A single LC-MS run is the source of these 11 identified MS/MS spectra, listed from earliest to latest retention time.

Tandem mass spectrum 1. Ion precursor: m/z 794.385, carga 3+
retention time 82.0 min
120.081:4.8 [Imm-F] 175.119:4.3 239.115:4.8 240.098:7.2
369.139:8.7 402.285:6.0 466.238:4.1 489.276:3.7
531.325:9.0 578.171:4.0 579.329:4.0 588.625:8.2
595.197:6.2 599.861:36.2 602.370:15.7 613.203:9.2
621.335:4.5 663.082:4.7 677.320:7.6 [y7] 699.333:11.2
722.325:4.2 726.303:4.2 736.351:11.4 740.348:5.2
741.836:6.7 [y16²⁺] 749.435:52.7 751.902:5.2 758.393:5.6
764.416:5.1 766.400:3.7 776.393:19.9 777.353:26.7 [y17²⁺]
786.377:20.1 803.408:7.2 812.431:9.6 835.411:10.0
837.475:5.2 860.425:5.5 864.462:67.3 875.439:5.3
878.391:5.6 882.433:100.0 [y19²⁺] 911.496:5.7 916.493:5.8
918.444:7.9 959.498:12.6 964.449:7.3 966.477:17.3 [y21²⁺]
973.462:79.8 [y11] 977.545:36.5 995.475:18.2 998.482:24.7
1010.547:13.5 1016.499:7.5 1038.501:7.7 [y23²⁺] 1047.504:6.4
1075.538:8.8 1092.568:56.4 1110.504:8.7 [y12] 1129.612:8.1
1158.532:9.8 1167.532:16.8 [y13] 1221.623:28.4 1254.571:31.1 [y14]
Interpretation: ASFSGPAPLAEVSGHPGAASGEEAGK
Probability correct: 90%
Monoisotopic mass: 2380.1295 Da; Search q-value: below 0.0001; Organism: Toxoplasma gondii; Observed mass: 2380.133 Da

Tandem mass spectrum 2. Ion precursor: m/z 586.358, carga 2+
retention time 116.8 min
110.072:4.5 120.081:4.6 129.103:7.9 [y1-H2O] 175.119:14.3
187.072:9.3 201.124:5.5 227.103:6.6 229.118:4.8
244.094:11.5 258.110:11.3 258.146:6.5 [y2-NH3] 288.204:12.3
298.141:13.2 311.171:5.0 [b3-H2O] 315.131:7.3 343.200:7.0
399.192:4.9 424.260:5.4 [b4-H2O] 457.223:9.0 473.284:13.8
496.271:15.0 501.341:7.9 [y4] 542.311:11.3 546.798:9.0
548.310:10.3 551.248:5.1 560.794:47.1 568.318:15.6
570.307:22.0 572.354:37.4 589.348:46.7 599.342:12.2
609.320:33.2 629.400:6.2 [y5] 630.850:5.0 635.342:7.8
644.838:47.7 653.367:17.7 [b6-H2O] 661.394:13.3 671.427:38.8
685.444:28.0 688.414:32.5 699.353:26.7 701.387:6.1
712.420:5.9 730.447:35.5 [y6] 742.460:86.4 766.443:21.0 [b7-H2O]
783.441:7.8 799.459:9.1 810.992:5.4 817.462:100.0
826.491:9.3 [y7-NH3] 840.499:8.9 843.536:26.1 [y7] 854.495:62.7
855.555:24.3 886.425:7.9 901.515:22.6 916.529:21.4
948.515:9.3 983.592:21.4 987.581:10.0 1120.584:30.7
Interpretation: QTVLTQLIQK
Probability correct: 90%
Monoisotopic mass: 1170.6972 Da; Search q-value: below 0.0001; Organism: Toxoplasma gondii; Observed mass: 1170.701 Da
Looks chimeric with: DAAVEVPAFVR [z=2] - 175.119 y1, 187.072 b2, 258.110 b3, 589.348 y5, 688.414 y6, 817.462 y7, 916.529 y8

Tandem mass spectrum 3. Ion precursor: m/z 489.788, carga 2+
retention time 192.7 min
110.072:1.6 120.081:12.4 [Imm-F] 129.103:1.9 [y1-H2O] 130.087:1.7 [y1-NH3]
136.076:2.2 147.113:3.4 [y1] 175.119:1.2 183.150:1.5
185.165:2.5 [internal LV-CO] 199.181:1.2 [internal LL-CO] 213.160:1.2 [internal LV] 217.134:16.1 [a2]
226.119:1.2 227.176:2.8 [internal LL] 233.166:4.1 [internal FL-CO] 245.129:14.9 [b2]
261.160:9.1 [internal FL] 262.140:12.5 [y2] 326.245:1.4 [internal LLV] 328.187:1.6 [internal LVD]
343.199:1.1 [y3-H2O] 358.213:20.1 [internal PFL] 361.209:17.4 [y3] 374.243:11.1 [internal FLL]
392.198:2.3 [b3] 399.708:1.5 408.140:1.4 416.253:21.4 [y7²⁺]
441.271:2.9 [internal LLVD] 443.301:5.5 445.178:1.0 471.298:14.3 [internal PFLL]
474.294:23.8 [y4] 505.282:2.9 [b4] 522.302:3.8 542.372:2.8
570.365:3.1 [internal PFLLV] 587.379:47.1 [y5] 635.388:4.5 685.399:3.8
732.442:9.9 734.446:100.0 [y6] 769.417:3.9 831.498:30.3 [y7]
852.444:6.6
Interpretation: FPFLLVDK
Probability correct: 99%
Monoisotopic mass: 977.5586 Da; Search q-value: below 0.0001; Organism: Toxoplasma gondii; Observed mass: 977.561 Da

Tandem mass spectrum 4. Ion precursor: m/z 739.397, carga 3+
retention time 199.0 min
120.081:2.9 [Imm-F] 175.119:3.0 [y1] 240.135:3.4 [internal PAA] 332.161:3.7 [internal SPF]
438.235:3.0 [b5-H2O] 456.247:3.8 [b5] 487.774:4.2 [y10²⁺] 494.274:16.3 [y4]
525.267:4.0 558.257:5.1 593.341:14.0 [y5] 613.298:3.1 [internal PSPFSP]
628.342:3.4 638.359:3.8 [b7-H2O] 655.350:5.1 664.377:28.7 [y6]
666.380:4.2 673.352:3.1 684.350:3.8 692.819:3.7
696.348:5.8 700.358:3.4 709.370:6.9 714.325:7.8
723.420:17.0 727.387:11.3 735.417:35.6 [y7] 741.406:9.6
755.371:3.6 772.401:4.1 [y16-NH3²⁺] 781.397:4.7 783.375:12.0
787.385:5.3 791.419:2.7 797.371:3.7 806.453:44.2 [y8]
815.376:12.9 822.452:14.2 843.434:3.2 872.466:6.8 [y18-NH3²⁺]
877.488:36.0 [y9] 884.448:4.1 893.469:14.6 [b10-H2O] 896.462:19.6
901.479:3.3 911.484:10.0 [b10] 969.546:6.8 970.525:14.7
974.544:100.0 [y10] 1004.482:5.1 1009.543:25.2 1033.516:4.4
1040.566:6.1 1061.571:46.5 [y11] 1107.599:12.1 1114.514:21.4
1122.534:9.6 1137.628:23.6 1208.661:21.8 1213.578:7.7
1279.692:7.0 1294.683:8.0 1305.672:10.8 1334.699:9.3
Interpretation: LASPSLSAPSPFSPAAAAVGYVR
Probability correct: 99%
Monoisotopic mass: 2215.1637 Da; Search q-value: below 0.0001; Organism: Toxoplasma gondii; Observed mass: 2215.169 Da

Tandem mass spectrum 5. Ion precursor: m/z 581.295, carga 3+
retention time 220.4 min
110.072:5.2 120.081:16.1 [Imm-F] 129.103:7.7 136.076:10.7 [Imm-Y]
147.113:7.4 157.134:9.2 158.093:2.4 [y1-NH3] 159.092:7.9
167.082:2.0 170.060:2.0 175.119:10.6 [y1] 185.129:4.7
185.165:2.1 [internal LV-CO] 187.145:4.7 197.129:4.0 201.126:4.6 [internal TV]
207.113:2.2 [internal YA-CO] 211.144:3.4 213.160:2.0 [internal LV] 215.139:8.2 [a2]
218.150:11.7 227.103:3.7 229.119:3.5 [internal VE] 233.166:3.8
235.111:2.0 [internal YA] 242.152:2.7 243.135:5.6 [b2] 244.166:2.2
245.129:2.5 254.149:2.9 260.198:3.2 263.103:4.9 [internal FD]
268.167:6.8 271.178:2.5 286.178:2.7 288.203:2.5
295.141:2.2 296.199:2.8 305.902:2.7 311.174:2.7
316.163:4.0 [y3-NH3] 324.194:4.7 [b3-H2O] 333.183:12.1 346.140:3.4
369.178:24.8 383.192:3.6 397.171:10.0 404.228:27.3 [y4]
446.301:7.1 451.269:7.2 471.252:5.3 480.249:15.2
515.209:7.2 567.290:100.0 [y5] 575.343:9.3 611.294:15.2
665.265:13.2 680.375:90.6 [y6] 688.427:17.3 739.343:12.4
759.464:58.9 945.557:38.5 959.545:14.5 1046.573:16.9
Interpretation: ELVEEFDTVLYATGR
Probability correct: 99%
Monoisotopic mass: 1740.8570 Da; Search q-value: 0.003; Organism: Toxoplasma gondii; Observed mass: 1740.863 Da
Looks chimeric with: LTWALESVLK [z=2] - 147.113 y1, 260.198 y2, 446.301 y4, 575.343 y5, 688.427 y6, 759.464 y7

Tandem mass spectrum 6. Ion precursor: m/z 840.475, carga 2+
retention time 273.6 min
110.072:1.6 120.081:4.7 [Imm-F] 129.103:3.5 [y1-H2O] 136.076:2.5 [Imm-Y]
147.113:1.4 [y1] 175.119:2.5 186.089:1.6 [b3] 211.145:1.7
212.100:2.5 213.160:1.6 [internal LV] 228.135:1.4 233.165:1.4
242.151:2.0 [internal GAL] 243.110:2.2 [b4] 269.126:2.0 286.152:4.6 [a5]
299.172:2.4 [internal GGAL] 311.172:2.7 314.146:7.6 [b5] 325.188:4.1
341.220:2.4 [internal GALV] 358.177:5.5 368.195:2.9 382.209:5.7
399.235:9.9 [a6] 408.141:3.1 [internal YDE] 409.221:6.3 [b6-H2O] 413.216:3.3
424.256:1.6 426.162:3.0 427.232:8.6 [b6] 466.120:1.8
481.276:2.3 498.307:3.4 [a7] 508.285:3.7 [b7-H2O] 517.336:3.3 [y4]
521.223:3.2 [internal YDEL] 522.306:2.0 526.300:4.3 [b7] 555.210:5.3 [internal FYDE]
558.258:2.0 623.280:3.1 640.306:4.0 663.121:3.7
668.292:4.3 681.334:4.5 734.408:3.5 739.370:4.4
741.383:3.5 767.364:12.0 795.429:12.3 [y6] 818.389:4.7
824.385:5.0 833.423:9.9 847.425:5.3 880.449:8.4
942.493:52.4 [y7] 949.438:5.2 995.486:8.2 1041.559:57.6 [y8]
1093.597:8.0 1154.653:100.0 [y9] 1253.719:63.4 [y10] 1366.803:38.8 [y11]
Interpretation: GAGGALVLVFYDELKK
Probability correct: 99%
Monoisotopic mass: 1678.9294 Da; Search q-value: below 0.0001; Organism: Toxoplasma gondii; Observed mass: 1678.935 Da

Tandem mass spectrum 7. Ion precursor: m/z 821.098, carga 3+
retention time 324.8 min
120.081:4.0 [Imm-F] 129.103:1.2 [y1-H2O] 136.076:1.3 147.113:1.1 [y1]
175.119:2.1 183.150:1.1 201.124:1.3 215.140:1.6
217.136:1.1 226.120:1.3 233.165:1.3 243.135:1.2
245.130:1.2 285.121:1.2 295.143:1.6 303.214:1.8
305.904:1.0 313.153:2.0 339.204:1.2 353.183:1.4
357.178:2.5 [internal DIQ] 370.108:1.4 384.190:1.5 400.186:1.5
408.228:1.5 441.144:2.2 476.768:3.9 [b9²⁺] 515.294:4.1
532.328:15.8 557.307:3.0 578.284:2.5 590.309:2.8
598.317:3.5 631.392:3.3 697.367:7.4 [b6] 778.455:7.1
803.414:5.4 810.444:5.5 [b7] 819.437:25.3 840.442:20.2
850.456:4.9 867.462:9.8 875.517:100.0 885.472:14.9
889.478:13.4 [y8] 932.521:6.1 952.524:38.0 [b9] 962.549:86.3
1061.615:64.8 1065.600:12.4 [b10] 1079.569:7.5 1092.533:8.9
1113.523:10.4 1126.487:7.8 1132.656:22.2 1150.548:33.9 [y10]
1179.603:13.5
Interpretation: RLNPSEIAALFVTC(+57.02)GIDDIQTK
Probability correct: 90%
Monoisotopic mass: 2460.2683 Da; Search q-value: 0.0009; Observed mass: 2460.272 Da

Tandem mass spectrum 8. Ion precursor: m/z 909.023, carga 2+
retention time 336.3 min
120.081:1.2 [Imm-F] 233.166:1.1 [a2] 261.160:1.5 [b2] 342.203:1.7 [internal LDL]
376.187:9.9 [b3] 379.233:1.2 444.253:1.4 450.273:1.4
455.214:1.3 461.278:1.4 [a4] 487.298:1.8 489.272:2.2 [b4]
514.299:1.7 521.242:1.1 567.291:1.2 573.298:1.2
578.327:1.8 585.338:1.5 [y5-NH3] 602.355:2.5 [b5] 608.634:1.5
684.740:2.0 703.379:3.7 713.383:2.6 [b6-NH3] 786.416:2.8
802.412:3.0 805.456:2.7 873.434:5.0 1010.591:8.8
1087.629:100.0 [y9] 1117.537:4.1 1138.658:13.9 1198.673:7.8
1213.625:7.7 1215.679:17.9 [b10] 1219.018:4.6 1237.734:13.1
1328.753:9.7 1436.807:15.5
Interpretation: FLDLLQPQFLSLNLR
Probability correct: 90%
Monoisotopic mass: 1816.0247 Da; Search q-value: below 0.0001; Organism: Toxoplasma gondii; Observed mass: 1816.031 Da

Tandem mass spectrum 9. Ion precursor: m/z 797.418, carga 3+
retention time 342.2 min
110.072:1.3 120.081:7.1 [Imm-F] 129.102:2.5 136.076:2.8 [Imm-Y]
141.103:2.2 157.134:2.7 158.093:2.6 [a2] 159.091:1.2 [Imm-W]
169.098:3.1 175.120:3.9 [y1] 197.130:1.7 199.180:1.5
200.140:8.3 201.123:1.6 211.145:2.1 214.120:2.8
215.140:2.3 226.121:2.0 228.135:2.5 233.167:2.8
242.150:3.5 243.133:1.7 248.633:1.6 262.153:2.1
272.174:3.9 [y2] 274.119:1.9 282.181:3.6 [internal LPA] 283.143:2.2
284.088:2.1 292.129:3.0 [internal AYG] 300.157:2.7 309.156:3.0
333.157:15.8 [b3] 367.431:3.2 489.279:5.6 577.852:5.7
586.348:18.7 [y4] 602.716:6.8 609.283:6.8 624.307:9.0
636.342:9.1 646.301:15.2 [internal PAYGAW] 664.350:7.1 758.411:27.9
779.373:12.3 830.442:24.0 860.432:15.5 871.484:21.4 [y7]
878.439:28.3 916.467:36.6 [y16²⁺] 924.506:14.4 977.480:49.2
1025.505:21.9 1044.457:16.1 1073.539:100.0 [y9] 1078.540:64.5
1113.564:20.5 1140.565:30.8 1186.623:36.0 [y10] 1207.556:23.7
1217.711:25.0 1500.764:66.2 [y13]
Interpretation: NAFILPAYGAWISDLGDWKPR
Probability correct: 90%
Monoisotopic mass: 2389.2219 Da; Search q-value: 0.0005; Observed mass: 2389.232 Da

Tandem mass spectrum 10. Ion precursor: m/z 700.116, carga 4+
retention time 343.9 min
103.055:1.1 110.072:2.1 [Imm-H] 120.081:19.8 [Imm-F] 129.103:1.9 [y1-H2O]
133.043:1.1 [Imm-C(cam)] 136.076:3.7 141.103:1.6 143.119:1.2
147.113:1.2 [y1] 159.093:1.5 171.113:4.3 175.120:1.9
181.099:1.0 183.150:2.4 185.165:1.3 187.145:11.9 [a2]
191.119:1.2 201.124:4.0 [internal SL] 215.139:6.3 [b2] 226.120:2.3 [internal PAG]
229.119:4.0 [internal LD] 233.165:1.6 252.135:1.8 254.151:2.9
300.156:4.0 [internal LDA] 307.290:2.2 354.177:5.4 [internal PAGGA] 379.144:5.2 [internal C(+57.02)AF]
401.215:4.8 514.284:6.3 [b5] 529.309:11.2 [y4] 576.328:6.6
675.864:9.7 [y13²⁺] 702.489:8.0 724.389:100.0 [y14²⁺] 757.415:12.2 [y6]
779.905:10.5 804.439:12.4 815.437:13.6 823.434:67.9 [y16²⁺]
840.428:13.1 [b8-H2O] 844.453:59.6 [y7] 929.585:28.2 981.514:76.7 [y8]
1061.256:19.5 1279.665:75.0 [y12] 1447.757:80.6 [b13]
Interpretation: TLLDALC(+57.02)AFFPTPAGGALHSLDRPEK
Probability correct: 90%
Monoisotopic mass: 2796.4269 Da; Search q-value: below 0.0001; Organism: Toxoplasma gondii; Observed mass: 2796.435 Da

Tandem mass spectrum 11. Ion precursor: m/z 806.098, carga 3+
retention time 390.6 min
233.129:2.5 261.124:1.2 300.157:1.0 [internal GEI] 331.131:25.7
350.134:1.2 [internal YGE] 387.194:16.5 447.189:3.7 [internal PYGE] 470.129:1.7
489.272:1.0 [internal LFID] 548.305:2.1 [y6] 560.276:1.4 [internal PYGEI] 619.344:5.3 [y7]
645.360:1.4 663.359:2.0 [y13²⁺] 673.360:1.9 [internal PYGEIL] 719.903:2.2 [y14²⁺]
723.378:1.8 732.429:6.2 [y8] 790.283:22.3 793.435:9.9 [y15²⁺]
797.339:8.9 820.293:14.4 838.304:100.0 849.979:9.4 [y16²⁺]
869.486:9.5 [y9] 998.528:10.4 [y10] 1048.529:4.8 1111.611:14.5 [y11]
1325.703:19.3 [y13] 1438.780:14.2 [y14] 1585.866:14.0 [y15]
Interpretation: ASPYGEILFIDVLEHLATSAAAK
Probability correct: 90%
Monoisotopic mass: 2415.2686 Da; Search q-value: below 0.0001; Organism: Toxoplasma gondii; Observed mass: 2415.272 Da

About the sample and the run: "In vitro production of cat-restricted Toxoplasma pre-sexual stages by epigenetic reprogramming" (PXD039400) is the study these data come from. The study's record names Homo sapiens and Toxoplasma gondii RH. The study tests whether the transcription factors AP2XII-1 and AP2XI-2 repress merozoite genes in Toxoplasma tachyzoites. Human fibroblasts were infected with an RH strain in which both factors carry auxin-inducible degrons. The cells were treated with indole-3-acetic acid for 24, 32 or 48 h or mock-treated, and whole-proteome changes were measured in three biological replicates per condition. Recorded for this sample: strain: RH AP2XII-1 mAID / AP2XI-2 mAID; material: infected human foreskin fibroblast cells; genotype: AP2XII-1 and AP2XI-2 conditional double knockdown (auxin-inducible degron); treatment: indole-3-acetic acid (AP2 depletion); time: 48 h; medium: DMEM with 10% fetal bovine serum. The proteins underwent trypsin digestion. Run on Q Exactive HF.